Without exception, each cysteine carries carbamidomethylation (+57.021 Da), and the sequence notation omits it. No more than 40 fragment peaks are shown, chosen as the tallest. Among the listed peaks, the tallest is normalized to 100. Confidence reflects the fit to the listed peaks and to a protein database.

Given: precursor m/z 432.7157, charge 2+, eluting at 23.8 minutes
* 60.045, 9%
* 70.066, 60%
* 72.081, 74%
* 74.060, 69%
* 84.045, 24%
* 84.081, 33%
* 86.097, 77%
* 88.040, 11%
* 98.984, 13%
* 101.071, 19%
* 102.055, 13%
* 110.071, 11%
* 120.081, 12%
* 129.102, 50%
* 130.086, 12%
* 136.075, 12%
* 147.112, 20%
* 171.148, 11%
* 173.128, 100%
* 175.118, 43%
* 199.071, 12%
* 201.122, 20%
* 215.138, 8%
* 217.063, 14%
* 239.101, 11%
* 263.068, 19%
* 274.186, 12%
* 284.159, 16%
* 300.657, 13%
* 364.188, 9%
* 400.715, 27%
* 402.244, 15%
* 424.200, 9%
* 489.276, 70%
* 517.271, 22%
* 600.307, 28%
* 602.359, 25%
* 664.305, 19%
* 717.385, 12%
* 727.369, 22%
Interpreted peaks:
175.118  y1
274.186  y2
402.244  y3
489.276  y4
602.359  y5
717.385  y6
263.068  b2
199.071  b2-CH4SO
400.715  p-CH4SO²⁺
424.200  p-NH3²⁺
60.045  immonium S
72.081  immonium V
84.045  immonium Q-NH3
86.097  immonium L/I
88.040  immonium D
101.071  immonium Q
Interpretation: M[+15.9949]DLSQVR
Probability: 98%
Formula: C34H61N11O13S; Error: -0.3 ppm; Precursor neutral mass: 863.417 Da

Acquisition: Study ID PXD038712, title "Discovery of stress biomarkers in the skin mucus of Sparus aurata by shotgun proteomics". The analysed material came from Sparus aurata. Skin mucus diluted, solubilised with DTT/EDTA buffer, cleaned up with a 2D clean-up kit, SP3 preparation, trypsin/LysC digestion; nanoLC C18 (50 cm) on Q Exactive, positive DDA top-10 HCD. Conditions of this sample: material: skin mucus; treatment: hypoxia. Peptides were produced with trypsin as the protease. The instrument in this experiment was Q Exactive.